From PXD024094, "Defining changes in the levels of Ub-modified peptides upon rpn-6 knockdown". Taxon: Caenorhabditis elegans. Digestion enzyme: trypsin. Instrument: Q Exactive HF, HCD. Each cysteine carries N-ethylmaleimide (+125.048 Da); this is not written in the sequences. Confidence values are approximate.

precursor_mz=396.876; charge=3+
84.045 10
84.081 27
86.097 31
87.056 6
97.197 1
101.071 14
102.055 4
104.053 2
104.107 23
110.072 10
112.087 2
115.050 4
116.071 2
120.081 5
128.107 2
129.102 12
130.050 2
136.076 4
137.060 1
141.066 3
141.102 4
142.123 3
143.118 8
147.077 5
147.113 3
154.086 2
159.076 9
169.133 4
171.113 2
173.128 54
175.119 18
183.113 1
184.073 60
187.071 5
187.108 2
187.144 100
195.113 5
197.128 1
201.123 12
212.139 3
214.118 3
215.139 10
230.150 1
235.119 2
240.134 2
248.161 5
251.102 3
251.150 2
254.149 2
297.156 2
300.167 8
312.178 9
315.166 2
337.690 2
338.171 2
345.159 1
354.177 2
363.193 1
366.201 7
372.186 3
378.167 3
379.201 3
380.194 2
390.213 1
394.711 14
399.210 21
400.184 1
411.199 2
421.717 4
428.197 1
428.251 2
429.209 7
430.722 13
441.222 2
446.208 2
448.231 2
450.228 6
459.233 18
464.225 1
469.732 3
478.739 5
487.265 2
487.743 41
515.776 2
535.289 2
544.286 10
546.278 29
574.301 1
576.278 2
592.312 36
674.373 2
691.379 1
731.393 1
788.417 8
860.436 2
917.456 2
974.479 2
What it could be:
#1 TLGEK(+114.04)FSHR [99%]
Mods: a diglycine remnant of ubiquitin on K5; Elemental formula: C51H81N17O16; Bond coverage: 8 of 8; Protein: LDL receptor repeat-containing protein egg-1 (egg-1, Q09967); Residues: 19-27; Termini: one end was not made by the enzyme; Order not fixed by the main ion series: none
Peak labels:
84.045 imm E-H2O
86.097 imm L/I
102.055 imm E
110.072 imm H
112.087 imm R-NH3
120.081 imm F
143.118 int(LG-CO)
159.076 int(GE-CO)
171.113 int(LG)
175.119 y1
187.071 int(GE)
187.144 a2
197.128 b2-H2O
215.139 b2
254.149 b3-H2O
312.178 y2
354.177 int(EK(+114.04)-H2O)
363.193 y8+++
372.186 int(EK(+114.04))
390.213 int(K(+114.04)F)
394.711 y5++
399.210 y3
411.199 int(GEK(+114.04)-H2O)
429.209 int(GEK(+114.04))
450.228 y6-H2O++
459.233 y6++
478.739 y7-H2O++
487.743 y7++
544.286 y8++
546.278 y4
576.278 int(GEK(+114.04)F)
788.417 y5
917.456 y6
974.479 y7